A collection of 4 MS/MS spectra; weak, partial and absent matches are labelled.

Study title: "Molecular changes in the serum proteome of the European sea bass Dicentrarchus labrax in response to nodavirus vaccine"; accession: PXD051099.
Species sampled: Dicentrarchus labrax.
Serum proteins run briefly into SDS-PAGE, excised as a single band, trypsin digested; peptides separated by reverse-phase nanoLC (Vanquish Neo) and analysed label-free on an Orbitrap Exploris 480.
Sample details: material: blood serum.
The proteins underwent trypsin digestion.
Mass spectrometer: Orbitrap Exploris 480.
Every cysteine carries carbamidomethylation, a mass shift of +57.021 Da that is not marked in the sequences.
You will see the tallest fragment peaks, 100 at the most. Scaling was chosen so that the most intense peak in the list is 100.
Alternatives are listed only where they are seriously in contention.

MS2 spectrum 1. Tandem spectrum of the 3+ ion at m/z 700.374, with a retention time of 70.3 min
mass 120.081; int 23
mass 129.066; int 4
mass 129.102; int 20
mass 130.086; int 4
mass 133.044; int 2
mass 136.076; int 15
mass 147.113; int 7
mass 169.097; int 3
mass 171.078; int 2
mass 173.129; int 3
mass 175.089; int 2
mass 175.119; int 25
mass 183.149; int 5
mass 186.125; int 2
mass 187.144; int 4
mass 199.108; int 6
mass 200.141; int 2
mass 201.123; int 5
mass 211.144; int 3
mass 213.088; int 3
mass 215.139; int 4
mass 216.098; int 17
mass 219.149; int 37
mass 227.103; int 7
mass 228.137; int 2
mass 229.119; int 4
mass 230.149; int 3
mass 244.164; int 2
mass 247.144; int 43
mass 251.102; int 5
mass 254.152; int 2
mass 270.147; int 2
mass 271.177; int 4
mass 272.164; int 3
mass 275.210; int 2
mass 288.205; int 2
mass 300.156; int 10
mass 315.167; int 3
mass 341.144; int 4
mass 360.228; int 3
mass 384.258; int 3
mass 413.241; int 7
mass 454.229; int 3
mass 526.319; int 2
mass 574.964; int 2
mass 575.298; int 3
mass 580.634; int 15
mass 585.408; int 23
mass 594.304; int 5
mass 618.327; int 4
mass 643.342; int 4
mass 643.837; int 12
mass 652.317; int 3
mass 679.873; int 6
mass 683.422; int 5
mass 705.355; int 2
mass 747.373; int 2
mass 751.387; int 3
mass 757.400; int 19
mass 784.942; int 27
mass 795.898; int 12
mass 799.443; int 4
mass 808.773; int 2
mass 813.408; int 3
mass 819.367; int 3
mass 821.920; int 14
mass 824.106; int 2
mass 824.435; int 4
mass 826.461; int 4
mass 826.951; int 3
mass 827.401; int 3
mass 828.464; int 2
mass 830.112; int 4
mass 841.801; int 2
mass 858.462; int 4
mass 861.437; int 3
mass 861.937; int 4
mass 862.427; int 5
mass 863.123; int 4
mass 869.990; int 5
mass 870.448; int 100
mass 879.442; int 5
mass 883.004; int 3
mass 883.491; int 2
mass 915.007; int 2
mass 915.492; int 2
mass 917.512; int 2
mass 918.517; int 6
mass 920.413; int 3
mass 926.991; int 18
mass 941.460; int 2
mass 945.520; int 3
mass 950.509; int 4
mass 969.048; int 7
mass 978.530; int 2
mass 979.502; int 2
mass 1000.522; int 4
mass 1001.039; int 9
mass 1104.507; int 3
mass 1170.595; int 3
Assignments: 120.081 -> immonium F, 133.044 -> immonium C(cam), 173.129 -> internal SL-CO, 175.119 -> y1, 183.149 -> internal LP-CO, 199.108 -> internal PE-CO, 200.141 -> internal NI-CO, 201.123 -> internal SL, 211.144 -> internal LP, 216.098 -> internal QS, 219.149 -> a2, 227.103 -> internal PE, 228.137 -> internal NI, 247.144 -> b2, 341.144 -> internal PEN, 360.228 -> b3, 454.229 -> internal LPEN, 580.634 -> y15+++, 594.304 -> y10++, 618.327 -> y16+++, 643.837 -> y11++, 757.400 -> y13++, 813.408 -> y14-NH3++, 821.920 -> y14++, 861.437 -> y15-H2O++, 861.937 -> y15-NH3++, 870.448 -> y15++, 926.991 -> y16++, 1000.522 -> y17++
Top candidate: VFLPENIVCARPQSLAQ(+0.98)R (0.45) / VFLPENIVCARPQ(+0.98)SLAQR (0.25) / VFLPEN(+0.98)IVCARPQSLAQR (0.20)
The doubt is over which residue is modified.

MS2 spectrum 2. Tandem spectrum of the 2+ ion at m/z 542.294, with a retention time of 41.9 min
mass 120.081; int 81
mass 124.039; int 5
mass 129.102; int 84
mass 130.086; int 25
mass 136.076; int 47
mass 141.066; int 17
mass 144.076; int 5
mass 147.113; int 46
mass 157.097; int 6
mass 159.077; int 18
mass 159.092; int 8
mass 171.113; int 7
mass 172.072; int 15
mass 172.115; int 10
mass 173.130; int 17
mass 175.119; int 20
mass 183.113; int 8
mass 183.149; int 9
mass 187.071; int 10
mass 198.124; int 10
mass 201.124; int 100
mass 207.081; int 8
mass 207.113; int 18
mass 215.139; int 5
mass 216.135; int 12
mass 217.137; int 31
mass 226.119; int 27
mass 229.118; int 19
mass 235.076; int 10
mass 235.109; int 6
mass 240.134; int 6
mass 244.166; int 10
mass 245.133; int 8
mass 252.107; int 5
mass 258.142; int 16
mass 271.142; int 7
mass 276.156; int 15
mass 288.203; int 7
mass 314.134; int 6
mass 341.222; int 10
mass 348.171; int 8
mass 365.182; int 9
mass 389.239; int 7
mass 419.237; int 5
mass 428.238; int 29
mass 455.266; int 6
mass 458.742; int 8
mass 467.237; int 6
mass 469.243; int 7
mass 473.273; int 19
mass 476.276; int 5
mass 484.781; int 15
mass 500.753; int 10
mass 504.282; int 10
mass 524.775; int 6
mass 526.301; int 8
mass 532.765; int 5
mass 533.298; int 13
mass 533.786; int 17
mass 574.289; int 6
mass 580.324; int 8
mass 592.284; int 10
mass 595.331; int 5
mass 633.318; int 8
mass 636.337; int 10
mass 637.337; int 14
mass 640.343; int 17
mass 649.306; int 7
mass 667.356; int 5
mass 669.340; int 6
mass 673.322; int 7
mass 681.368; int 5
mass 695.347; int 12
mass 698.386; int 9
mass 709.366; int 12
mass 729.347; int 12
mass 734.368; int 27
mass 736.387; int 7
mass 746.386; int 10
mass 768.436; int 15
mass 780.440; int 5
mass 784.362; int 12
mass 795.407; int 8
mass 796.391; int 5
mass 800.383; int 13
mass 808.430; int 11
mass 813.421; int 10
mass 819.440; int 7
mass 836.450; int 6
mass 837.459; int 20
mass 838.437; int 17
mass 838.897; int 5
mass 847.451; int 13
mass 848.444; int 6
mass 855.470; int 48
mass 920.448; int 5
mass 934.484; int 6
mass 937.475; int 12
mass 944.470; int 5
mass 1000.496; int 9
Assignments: 129.102 -> y1-H2O, 130.086 -> y1-NH3, 147.113 -> y1, 201.124 -> a2, 229.118 -> b2, 258.142 -> y2-H2O, 276.156 -> y2, 389.239 -> y3, 419.237 -> y7-H2O++, 428.238 -> y7++, 467.237 -> internal SKNH, 469.243 -> b8++, 484.781 -> y8++, 526.301 -> y4, 640.343 -> y5, 667.356 -> a6, 695.347 -> b6, 768.436 -> y6, 780.440 -> a7, 808.430 -> b7, 837.459 -> y7-H2O, 838.437 -> y7-NH3, 855.470 -> y7, 920.448 -> b8-NH3, 937.475 -> b8
Top candidate: DLSKNHLEK (0.99)

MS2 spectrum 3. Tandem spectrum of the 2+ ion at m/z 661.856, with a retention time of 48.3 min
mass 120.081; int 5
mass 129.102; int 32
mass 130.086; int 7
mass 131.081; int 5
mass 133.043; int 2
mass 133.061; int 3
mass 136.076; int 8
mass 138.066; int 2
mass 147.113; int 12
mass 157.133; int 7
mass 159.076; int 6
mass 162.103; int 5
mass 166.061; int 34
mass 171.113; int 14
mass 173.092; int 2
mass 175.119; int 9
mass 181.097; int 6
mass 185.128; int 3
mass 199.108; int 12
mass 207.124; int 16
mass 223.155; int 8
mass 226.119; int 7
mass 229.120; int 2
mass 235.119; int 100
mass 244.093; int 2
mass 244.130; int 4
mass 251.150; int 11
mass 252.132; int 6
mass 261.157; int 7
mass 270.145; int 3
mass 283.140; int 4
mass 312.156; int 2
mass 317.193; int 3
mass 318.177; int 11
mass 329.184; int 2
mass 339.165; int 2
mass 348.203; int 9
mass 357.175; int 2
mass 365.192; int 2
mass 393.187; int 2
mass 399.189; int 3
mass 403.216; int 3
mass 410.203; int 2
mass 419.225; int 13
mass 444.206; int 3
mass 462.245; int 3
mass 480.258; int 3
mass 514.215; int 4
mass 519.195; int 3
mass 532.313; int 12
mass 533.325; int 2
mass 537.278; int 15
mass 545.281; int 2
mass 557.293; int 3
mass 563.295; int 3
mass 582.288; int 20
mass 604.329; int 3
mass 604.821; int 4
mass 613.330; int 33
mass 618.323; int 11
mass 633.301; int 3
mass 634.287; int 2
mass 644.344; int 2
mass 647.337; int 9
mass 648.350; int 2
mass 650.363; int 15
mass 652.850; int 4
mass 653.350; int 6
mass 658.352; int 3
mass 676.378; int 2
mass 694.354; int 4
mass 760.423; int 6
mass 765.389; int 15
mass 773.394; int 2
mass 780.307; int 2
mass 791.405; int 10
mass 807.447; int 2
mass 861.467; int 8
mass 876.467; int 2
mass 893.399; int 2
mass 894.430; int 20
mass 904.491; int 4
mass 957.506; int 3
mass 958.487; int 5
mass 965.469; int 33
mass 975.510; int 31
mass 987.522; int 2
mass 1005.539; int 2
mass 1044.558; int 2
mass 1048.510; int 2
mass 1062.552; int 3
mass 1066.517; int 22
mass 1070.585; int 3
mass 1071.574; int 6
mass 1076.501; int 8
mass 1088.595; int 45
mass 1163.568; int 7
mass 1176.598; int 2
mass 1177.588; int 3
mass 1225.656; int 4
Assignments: 129.102 -> y1-H2O, 130.086 -> y1-NH3, 131.081 -> internal TG-CO, 147.113 -> y1, 159.076 -> internal TG, 207.124 -> a2, 223.155 -> internal HL-CO, 229.120 -> internal LD, 235.119 -> b2, 244.130 -> y2-NH3, 251.150 -> internal HL, 261.157 -> y2, 318.177 -> y3, 329.184 -> internal LNT, 348.203 -> b3, 365.192 -> internal HLN, 419.225 -> y4, 444.206 -> internal NTLD, 462.245 -> b4, 532.313 -> y5, 545.281 -> b5-H2O, 563.295 -> b5, 604.329 -> y11-H2O++, 604.821 -> y11-NH3++, 613.330 -> y11++, 647.337 -> y6, 652.850 -> precursor-H2O++, 653.350 -> precursor-NH3++, 676.378 -> b6, 760.423 -> y7, 773.394 -> b7-H2O, 791.405 -> b7, 861.467 -> y8, 904.491 -> b8, 957.506 -> y9-H2O, 958.487 -> y9-NH3, 975.510 -> y9, 987.522 -> b9-H2O, 1005.539 -> b9, 1062.552 -> b10, 1070.585 -> y10-H2O, 1071.574 -> y10-NH3, 1088.595 -> y10, 1176.598 -> b11, 1225.656 -> y11
Top candidate: PHLNTLDLTGNK (0.99)

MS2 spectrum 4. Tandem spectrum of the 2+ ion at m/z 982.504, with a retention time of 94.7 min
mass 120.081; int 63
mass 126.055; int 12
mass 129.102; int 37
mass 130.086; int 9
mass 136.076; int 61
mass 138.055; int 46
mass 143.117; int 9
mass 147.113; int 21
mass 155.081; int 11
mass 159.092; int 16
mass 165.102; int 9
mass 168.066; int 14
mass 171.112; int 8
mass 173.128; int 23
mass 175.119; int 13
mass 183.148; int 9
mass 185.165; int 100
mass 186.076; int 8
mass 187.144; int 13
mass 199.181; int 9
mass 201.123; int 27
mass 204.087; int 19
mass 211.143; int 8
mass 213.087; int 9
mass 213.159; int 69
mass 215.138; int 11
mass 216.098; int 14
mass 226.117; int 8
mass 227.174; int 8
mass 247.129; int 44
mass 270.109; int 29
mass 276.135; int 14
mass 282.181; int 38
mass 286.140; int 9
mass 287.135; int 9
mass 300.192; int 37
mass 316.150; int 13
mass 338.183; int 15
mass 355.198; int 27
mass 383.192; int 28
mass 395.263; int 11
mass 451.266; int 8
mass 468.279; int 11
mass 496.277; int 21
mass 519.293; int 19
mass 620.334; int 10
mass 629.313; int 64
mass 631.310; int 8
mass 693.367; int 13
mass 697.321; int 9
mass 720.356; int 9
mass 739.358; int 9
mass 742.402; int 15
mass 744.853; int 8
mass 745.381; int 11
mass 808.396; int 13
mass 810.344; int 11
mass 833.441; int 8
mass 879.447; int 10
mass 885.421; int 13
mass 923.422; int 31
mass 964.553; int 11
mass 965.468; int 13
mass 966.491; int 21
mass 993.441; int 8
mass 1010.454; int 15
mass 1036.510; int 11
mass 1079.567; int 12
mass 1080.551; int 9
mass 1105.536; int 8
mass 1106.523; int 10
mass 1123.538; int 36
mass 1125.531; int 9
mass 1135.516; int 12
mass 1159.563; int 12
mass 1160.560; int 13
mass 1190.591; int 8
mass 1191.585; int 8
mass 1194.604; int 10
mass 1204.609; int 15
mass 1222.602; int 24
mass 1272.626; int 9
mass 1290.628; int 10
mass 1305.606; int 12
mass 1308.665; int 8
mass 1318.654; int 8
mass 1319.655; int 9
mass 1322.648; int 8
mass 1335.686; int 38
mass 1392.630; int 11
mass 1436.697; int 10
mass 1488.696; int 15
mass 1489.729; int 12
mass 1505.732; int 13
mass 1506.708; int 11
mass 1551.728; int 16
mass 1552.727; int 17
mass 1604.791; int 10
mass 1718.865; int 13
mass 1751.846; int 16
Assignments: 185.165 -> a2, 213.159 -> b2, 247.129 -> y2, 270.109 -> internal PDG, 282.181 -> b3-H2O, 286.140 -> internal DGL, 300.192 -> b3, 316.150 -> internal SLD, 338.183 -> internal LSH, 383.192 -> internal IPDG, 395.263 -> b4-H2O, 451.266 -> internal LSHI, 496.277 -> internal PDGLL, 629.313 -> y6, 739.358 -> b7-H2O, 742.402 -> y7, 879.447 -> y8, 885.421 -> b8, 966.491 -> y9, 1079.567 -> y10, 1190.591 -> y11-NH3, 1191.585 -> y11-NH3 iso1, 1194.604 -> a11, 1204.609 -> b11-H2O, 1222.602 -> b11, 1318.654 -> b12-NH3, 1319.655 -> b12-NH3 iso1, 1335.686 -> b12, 1436.697 -> y13, 1551.728 -> y14, 1552.727 -> y14 iso1, 1604.791 -> b15, 1751.846 -> y16
Top candidate: VLSLDDNQLSHIPDGLLD (0.99)